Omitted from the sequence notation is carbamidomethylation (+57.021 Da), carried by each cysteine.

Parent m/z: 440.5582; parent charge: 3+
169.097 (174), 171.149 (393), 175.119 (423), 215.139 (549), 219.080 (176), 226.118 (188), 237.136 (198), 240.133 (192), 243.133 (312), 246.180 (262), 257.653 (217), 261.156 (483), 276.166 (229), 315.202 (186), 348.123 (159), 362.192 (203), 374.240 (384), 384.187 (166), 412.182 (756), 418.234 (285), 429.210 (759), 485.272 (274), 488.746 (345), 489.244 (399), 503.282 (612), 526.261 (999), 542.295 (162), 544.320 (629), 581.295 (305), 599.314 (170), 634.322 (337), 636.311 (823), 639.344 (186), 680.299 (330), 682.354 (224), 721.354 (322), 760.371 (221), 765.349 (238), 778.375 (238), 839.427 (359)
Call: KEGNLGSMELNK
P(correct): 0.99
PTMs: none
Calculated mass: 1318.6551 Da
Precursor error: -1.8 ppm
Explained intensity: 37%
Bond coverage: 7 of 11
From protein: Threonine--tRNA ligase (thrS, O67583)
Precursor neutral mass: 1318.653 Da
Order taken from the database: K1-N4, N11-K12
Peak identities: y2 261.156, y3 374.240, y4 503.282, y5 634.322, y6 721.354, y7 778.375, b4 429.210, b5 542.295, b6 599.314, y4-H2O 485.272, y7-H2O 760.371, b2-H2O 240.133, b4-NH3 412.182, internal SME 348.123

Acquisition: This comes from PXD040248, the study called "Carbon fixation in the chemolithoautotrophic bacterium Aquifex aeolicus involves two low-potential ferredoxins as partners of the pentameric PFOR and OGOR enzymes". Source organism: Aquifex aeolicus. Sample conditions: strain: VF5; material: cells; medium: SME mineral medium with thiosulfate under H2/CO2; time: late exponential phase; extract: total protein extract (5% SDS), S-Trap digestion. Protease for the digest: trypsin. Acquired on Q Exactive with HCD.